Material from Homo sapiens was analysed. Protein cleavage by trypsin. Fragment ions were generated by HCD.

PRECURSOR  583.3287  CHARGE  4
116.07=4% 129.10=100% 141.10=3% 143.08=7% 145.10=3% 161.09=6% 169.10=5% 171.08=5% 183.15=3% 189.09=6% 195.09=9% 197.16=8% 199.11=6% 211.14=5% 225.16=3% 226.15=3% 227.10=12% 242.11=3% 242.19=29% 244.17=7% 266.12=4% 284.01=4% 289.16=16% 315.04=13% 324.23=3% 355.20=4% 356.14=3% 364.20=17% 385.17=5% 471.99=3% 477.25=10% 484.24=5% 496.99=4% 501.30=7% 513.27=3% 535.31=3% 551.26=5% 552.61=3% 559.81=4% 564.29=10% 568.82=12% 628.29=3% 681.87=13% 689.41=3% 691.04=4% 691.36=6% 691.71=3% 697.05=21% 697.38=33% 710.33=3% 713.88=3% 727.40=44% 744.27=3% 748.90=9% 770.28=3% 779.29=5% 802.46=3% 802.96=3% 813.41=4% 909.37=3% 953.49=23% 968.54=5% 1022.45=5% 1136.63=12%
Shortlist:
  LKPATDKDGKPLLPEPEEKPK (highly likely, 90%)
Molecular formula: C105H176N26O33; Theoretical neutral mass: 2329.2893 Da; Backbone bonds with an ion: 5 of 20; Source protein: Calpastatin (CAST, P20810)
Assigned peaks: 129.10: y1-H2O; 225.16: b2-NH3; 226.15: y2-H2O; 242.19: b2; 244.17: y2; 324.23: PLL internal; 355.20: y6-H2O 2+; 356.14: EPE internal; 364.20: y6 2+; 385.17: PATD internal; 477.25: y8 2+; 484.24: PEEK internal; 501.30: y4; 513.27: PATDK internal; 535.31: b15 3+; 628.29: PATDKD internal; 689.41: b13 2+; 697.05: y19 3+; 697.38: y19 3+ isotope; 710.33: PEPEEK internal; 727.40: y6; 802.46: b15 2+; 802.96: b15 2+ isotope; 953.49: y8